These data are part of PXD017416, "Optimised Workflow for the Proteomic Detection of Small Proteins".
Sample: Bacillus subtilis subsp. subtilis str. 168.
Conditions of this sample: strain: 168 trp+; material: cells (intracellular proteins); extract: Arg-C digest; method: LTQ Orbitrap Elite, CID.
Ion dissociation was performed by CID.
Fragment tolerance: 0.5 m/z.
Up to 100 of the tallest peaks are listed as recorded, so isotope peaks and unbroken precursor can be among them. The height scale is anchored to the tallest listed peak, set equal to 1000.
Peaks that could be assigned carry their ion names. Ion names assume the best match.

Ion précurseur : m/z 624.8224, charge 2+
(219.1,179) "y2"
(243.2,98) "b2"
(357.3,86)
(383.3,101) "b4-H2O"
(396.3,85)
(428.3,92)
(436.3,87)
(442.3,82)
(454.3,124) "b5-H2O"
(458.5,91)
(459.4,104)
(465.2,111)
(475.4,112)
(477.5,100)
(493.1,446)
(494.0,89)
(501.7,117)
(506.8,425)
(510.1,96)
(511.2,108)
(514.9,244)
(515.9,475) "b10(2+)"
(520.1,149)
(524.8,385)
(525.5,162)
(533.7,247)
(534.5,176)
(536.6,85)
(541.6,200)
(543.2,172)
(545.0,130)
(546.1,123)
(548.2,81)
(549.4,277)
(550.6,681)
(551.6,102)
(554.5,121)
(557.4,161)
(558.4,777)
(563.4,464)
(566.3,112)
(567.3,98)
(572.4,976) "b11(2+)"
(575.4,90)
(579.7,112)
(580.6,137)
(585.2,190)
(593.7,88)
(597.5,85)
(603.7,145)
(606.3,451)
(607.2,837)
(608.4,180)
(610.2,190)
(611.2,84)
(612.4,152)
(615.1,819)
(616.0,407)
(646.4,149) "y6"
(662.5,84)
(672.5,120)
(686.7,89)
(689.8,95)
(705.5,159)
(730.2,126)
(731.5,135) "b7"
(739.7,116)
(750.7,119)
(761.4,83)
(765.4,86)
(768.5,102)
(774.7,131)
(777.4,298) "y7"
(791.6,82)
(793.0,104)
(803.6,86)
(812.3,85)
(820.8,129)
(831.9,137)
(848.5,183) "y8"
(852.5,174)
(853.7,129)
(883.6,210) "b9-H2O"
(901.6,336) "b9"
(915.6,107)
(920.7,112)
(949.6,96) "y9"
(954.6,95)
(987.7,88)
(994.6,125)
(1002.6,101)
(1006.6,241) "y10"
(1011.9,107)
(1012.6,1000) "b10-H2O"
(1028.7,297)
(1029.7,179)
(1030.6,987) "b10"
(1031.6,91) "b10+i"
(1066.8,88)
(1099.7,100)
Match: ELGTAMKGIEIS 0.99
Chemical formula: C53H93N13O19S; Calculated monoisotopic mass: 1247.6431 Da; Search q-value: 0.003; Protein's organism: Bacillus subtilis; Observed mass: 1247.630 Da; Specificity: one end was not made by the enzyme; Order not fixed by the main ion series: E1-L2, G8-I9